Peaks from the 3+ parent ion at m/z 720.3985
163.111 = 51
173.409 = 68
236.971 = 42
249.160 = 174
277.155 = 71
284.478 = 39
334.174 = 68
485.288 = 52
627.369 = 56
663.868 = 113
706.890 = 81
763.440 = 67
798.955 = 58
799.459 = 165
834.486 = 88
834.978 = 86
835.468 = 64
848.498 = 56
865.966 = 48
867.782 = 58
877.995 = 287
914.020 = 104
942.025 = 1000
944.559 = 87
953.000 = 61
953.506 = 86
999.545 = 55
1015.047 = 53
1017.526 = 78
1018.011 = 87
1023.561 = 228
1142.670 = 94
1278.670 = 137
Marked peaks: 706.890 y13++ | 763.440 y14++ +L | 798.955 y15++ +A | 834.486 y16++ +A | 877.995 y17++ +S | 942.025 y19++ +GA | 1023.561 y20++ +Y | 277.155 b2 +IY | 334.174 b3 +G | 1015.047 y20-NH3++ | 249.160 a2
Sequence: IYGASAALLIAAALDRGDLER (0.90)
PTMs: none
Elemental formula: C95H159N27O30
Calculated monoisotopic mass: 2158.1746 Da
Share of listed intensity explained: 56%
Bond coverage: 8 of 20

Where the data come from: Organism of origin: Ferrimicrobium acidiphilum DSM 19497. Sample details: strain: DSM 19497; material: cells. The proteins were cleaved with trypsin. Instrument: Orbitrap Fusion; fragmentation: HCD.